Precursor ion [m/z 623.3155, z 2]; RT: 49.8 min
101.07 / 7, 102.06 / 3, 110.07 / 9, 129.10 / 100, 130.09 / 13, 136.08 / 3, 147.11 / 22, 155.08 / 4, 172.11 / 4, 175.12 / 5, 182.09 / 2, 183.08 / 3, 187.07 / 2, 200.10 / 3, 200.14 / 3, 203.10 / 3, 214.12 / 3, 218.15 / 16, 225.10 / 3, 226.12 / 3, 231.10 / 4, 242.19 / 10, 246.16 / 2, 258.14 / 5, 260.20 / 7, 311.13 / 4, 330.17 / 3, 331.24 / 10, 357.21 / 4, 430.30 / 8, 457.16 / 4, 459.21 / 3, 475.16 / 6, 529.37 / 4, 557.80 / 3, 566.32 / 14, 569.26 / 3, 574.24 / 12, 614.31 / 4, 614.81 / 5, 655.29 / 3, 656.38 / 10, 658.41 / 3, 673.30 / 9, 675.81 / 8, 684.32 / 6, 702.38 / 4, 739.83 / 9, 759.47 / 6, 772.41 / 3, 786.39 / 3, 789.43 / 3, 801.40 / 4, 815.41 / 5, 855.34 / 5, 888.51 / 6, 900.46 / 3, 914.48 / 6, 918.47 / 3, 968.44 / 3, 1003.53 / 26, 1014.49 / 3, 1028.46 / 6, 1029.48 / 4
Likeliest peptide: QAQENC[Carbamidomethyl]AAILK, probability 99%
Modified residues: carbamidomethylation on C6; Calculated mass: 1244.6183 Da; Mass error: -1.5 ppm; Bond coverage: 5 of 10; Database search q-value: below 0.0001; Neutral mass: 1244.616 Da
What each peak is: 147.11 is y1 | 260.20 is y2 | 789.43 is y7 | 918.47 is y8 | 200.10 is b2 | 129.10 is y1-H2O | 130.09 is y1-NH3 | 242.19 is y2-H2O | 900.46 is y8-H2O | 182.09 is b2-H2O | 183.08 is b2-NH3 | 311.13 is b3-NH3 | 855.34 is b8-H2O | 101.07 is a1 | 172.11 is a2 | 614.31 is prec-H2O(2+) | 475.16 is internal-ENC[Carbamidomethyl]A | 102.06 is imm E | 614.81 is prec-H2O(2+) isotope

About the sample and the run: Sample from Dreissena rostriformis bugensis. The sample was digested using trypsin. Spectra were acquired on Q Exactive HF-X.